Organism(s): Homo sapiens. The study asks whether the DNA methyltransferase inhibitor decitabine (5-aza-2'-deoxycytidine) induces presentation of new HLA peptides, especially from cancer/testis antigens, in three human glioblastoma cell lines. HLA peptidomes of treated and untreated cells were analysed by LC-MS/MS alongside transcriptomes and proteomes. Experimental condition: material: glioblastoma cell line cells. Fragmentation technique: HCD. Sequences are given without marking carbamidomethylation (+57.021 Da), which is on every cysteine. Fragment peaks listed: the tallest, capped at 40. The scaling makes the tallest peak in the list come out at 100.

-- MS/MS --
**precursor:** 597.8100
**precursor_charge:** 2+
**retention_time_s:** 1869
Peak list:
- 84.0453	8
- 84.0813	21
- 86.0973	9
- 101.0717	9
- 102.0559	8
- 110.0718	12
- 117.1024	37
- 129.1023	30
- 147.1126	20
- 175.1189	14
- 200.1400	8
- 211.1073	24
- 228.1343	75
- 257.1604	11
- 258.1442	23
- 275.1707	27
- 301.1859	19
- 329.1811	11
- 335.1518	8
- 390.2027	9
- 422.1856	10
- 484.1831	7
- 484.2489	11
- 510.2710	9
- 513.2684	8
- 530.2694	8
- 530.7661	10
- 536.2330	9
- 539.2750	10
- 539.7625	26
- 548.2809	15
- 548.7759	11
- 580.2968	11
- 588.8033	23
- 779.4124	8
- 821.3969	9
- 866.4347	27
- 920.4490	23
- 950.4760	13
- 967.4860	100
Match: VQTSNFKDQK (99%)
Modified residues: none | Elemental formula: C51H83N15O18 | Calculated monoisotopic mass: 1193.6041 Da | Mass error: +1.2 ppm | Bonds covered: 7 of 9 | From protein: Utrophin (UTRN, P46939) | Position in protein: 555-564 | Measured neutral mass: 1193.605 Da | Order taken from the database: N5-K7
Identified fragments:
147.1126: y1
275.1707: y2
390.2027: y3
779.4124: y6
866.4347: y7
967.4860: y8
484.2489: y8 2+
548.2809: y9 2+
228.1343: b2
329.1811: b3
920.4490: b8
129.1023: y1-H2O
257.1604: y2-H2O
258.1442: y2-NH3
950.4760: y8-NH3
539.2750: y9-H2O 2+
539.7625: y9-NH3 2+
211.1073: b2-NH3
200.1400: a2
301.1859: a3
588.8033: prec-H2O 2+
84.0453: imm(Q-NH3)
84.0813: imm(K-NH3)
101.0717: imm(Q)